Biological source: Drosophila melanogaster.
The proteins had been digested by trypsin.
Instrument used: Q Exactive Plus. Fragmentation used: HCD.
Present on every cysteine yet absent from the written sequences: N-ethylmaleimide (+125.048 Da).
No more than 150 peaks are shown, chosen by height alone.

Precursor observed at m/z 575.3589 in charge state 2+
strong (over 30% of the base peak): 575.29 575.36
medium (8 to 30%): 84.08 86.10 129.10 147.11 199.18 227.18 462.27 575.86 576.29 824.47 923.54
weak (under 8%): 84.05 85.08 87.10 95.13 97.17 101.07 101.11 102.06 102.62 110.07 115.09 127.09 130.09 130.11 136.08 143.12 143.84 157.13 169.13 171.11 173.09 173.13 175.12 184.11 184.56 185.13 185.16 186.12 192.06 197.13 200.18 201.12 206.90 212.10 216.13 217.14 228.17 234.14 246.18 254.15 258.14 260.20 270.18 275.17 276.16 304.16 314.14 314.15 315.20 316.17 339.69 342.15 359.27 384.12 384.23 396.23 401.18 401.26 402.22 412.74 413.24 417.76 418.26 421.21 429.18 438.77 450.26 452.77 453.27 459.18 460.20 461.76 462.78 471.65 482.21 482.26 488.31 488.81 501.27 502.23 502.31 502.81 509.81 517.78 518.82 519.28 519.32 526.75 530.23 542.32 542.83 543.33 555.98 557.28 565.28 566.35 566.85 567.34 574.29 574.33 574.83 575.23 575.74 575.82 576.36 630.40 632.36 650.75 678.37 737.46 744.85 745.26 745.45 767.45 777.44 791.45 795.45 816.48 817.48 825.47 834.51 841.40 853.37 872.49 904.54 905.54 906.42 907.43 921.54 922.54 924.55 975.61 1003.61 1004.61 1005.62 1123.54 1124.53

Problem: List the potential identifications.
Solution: LIVGHRDLVK
ID confidence: 0.99
Next best: none found

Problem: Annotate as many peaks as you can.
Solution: 147.11 y1+, 246.18 y2+, 359.27 y3+, 630.40 y5+, 767.45 y6+, 384.23 y6++, 824.47 y7+, 412.74 y7++, 923.54 y8+, 462.27 y8++, 518.82 y9++, 227.18 b2+, 791.45 b7+, 396.23 b7++, 904.54 b8+, 452.77 b8++, 1003.61 b9+, 502.31 b9++, 129.10 y1-H2O+, 130.09 y1-NH3+, 228.17 y2-H2O+, 509.81 y9-H2O++, 199.18 a2+, 975.61 a9+, 566.35 parent-H2O++, 575.36 parent++, 270.18 int(IVG), 84.08 imm K-NH3, 86.10 imm L/I, 101.11 imm K, 110.07 imm H, 85.08 imm K-NH3 isotope, 87.10 imm L/I isotope, 130.11 y1-H2O+ isotope, 200.18 a2+ isotope, 413.24 y7++ isotope, 453.27 b8++ isotope, 462.78 y8++ isotope, 502.81 b9++ isotope, 519.32 y9++ isotope, 566.85 parent-H2O++ isotope, 575.86 parent++ isotope, 576.36 parent++ 2nd isotope, 825.47 y7+ isotope, 905.54 b8+ isotope, 924.55 y8+ isotope, 1004.61 b9+ isotope, 1005.62 b9+ 2nd isotope